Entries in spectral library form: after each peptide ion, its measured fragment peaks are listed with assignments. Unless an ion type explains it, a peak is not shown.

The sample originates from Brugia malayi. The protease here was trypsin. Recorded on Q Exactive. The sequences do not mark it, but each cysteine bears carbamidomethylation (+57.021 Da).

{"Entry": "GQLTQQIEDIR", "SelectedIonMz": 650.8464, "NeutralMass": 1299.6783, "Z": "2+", "ms2": [[101.071, 16, "Imm-Q"], [102.055, 12, "Imm-E"], [112.087, 5, "Imm-R-NH3"], [158.092, 13, "a2"], [169.060, 37, "b2-NH3"], [175.118, 43, "y1"], [186.086, 91, "b2"], [187.143, 6, "LT-CO internal"], [197.128, 15, "LT-H2O internal"], [215.138, 10, "LT internal"], [225.122, 5, "IE-H2O internal"], [230.113, 11, "TQ internal"], [243.132, 4, "IE internal"], [245.076, 4, "ED internal"], [257.123, 4, "QQ internal"], [271.175, 9, "a3"], [282.142, 4, "b3-NH3"], [288.201, 100, "y2"], [299.170, 14, "b3"], [358.171, 4, "TQQ internal"], [382.208, 4, "b4-H2O"], [400.217, 10, "b4"], [403.228, 10, "y3"], [442.234, 4, "y7-H2O^2"], [528.274, 5, "b5"], [532.270, 19, "y4"], [558.303, 10, "y9^2"], [641.836, 6, "precursor-H2O^2"], [645.353, 21, "y5"], [755.400, 3, "y6-H2O"], [756.386, 5, "y6-NH3"], [773.411, 29, "y6"], [884.446, 11, "y7-NH3"], [901.471, 29, "y7"], [1002.518, 53, "y8"], [1115.604, 24, "y9"]]}
Conf.: 99%

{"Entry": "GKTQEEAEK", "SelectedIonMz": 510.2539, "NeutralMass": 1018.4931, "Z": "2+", "ms2": [[101.071, 2, "Imm-Q"], [101.107, 2, "Imm-K"], [102.055, 11, "Imm-E"], [129.102, 100, "y1-H2O"], [130.086, 13, "y1-NH3"], [147.112, 15, "y1"], [169.096, 4, "b2-NH3"], [186.123, 21, "b2"], [258.144, 7, "y2-H2O"], [276.155, 2, "y2"], [287.170, 4, "b3"], [312.117, 2, "EEA-H2O internal"], [330.128, 3, "EEA internal"], [347.191, 8, "y3"], [359.154, 4, "TQE internal"], [458.224, 2, "y4-H2O"], [472.734, 2, "y8-H2O^2"], [476.233, 6, "y4"], [488.197, 3, "TQEE internal"], [501.247, 10, "precursor-H2O^2"], [605.275, 7, "y5"], [716.308, 3, "y6-NH3"], [733.334, 4, "y6"], [816.368, 4, "y7-H2O"], [834.379, 19, "y7"]]}
Conf.: 99%

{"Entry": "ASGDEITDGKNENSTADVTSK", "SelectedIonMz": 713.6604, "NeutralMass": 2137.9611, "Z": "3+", "ms2": [[101.108, 11, "Imm-K"], [102.055, 26, "Imm-E"], [127.050, 10, "SG-H2O internal"], [129.102, 65, "y1-H2O"], [131.082, 18, "a2"], [141.066, 18, "b2-H2O"], [145.061, 19, "SG internal"], [147.113, 20, "y1"], [159.076, 54, "b2"], [173.056, 22, "GD internal"], [188.104, 12, "a3"], [215.139, 14, "IT internal"], [217.082, 20, "TD internal"], [234.145, 30, "y2"], [245.077, 15, "DE internal"], [260.087, 12, "SGD internal"], [302.097, 11, "GDE internal"], [331.123, 19, "b4"], [335.191, 17, "y3"], [549.287, 13, "y5"], [657.277, 16, "b13-H2O^2"], [675.828, 29, "y13^2"], [707.652, 16, "precursor-H2O^3"], [707.989, 34, "precursor-NH3^3"], [774.859, 13, "y15-H2O^2"], [775.352, 16, "y15-NH3^2"], [775.854, 19, "y15-NH3^2+i"], [783.863, 100, "y15^2"], [840.403, 15, "y16^2"], [904.935, 23, "y17^2"], [905.425, 23, "y9-NH3"], [922.447, 21, "y9"], [962.443, 20, "y18^2"], [990.947, 31, "y19^2"], [991.448, 48, "y19^2+i"], [1034.469, 16, "y20^2"]]}
Conf.: 99%